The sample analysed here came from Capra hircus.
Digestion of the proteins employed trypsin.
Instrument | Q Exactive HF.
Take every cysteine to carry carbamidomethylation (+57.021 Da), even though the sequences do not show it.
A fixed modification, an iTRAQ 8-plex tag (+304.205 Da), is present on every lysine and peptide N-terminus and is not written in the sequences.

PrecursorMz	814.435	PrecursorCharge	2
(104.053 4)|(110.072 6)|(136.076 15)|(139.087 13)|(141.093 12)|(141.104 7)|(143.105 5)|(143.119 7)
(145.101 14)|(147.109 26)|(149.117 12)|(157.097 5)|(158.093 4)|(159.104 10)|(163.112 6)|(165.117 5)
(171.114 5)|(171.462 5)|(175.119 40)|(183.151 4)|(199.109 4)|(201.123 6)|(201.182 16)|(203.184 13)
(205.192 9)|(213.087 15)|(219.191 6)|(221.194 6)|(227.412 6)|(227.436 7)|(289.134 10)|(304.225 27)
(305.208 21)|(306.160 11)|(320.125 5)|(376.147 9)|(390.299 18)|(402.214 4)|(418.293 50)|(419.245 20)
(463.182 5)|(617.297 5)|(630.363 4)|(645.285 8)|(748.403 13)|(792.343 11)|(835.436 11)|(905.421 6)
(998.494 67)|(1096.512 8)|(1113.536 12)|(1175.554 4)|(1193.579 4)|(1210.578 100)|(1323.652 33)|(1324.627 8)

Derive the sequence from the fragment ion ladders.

With m/z 814.435 and charge 2+, the precursor has a neutral mass of 1626.855 Da.

y ladder (C-terminus first), start = water + proton (19.018):
y1 175.119: +156.101 = R
y2 306.160: +131.041 = M
y3 419.245: +113.085 = L/I
y 748.403: +329.158 = residues left unassigned
y 835.436: +87.033 = S
y 998.494: +163.058 = Y
y 1113.536: +115.042 = D
y 1210.578: +97.042 = P
Whole peptide (MH+) minus the last y ion: 417.28 = L/I with the terminal +304.21

Together the steps give LPDYS<gap 329.158>LMR, with each open stretch written as its mass. Mass does not tell L from I, so L stands for either.

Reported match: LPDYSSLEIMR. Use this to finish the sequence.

329.158 = SLE (calculated 329.159)
Total: 1626.859 Da calculated, 1626.855 Da from the precursor.

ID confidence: 0.99
Interpreted peaks: y1 175.119, y2 306.160, y3 419.245, y6 748.403, y7 835.436, y8 998.494, y9 1113.536, y10 1210.578, b1 418.293, y1-NH3 158.093, y2-NH3 289.134, y3-NH3 402.214, a1 390.299, int. SL 201.123, int. PD 213.087, int. PDYS 463.182, imm M 104.053, imm Y 136.076